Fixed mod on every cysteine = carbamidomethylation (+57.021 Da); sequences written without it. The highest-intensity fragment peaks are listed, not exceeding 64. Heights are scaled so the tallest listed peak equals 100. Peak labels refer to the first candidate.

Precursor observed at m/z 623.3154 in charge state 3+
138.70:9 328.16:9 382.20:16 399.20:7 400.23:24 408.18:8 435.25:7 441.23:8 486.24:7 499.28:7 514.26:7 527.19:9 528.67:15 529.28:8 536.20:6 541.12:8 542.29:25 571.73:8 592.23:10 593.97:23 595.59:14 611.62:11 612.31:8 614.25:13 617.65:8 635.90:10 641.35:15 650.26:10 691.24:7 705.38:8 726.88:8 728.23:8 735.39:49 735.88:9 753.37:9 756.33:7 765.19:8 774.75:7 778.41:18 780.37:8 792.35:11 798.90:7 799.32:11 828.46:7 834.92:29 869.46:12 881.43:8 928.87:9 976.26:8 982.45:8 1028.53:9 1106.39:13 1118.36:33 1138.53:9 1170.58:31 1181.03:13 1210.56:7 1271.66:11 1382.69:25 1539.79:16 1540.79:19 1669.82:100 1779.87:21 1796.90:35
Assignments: y4 at 542.29 | y5 +V at 641.35 | y7 +VE at 869.46 | y10 +DGQ(+0.98) at 1170.58 | y12 +LV at 1382.69 | y13++ +S at 735.39 | y14 +A at 1540.79 | y16++ +GA at 834.92 | y17 +Q at 1796.90 | b4 at 328.16 | b5 +A at 399.20 | y6-NH3 at 753.37 | y17-NH3 at 1779.87 | b11-NH3 at 982.45 | b13-NH3 at 1210.56 | precursor-NH3+++ at 617.65
Rank 1: AQGAASLVDGQ(+0.98)VEVMVHR (confidence 85%)
Molecular formula: C78H130N24O27S | Monoisotopic mass: 1866.9258 Da | Bond coverage: 9 of 17 | Observed mass: 1866.924 Da | Order taken from the database: G3-A4, L7-V8, D9-Q11, V12-E13, M15-R18

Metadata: Organism(s): Phytophthora nicotianae. The sample: material: zoospore flagella membrane fraction; time: zoospore stage; medium: V8 liquid medium, then 2% water agar for 7 days, zoospores released in water; extract: membrane-enriched (Mem-PER), SDS-PAGE gel band in-gel tryptic digest. Protein cleavage by trypsin. MS/MS acquired on timsTOF Pro.